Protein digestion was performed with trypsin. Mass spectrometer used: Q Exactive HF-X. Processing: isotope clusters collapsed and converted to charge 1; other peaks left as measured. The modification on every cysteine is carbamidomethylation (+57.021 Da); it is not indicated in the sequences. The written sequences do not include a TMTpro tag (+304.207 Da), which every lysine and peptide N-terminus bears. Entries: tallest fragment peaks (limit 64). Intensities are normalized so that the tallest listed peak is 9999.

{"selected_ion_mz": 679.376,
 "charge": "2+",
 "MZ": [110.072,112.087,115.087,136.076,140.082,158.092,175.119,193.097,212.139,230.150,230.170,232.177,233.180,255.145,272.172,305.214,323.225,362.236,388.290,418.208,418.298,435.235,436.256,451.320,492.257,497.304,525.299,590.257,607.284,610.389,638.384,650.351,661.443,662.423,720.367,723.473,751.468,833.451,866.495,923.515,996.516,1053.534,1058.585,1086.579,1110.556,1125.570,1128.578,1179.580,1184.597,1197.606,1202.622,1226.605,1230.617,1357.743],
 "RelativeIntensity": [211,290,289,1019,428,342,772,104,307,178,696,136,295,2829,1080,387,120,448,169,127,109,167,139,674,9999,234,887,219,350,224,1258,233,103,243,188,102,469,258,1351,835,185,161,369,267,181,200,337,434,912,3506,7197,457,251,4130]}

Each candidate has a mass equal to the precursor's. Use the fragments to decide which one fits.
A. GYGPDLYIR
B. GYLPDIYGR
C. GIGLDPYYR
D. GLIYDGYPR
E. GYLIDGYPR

E - GYLIDGYPR.

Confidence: firm
What each peak is: 112.087 imm(R-NH3), 136.076 imm(Y), 158.092 y1-NH3, 175.119 y1, 255.145 y2-NH3, 272.172 y2, 305.214 whole tag, 362.236 b1, 418.208 y3-NH3, 435.235 y3, 492.257 y4, 497.304 a2, 525.299 b2, 590.257 y5-NH3, 607.284 y5, 610.389 a3, 638.384 b3, 720.367 y6, 723.473 a4, 751.468 b4, 833.451 y7, 866.495 b5, 923.515 b6, 996.516 y8, 1058.585 a7, 1086.579 b7, 1357.743 precursor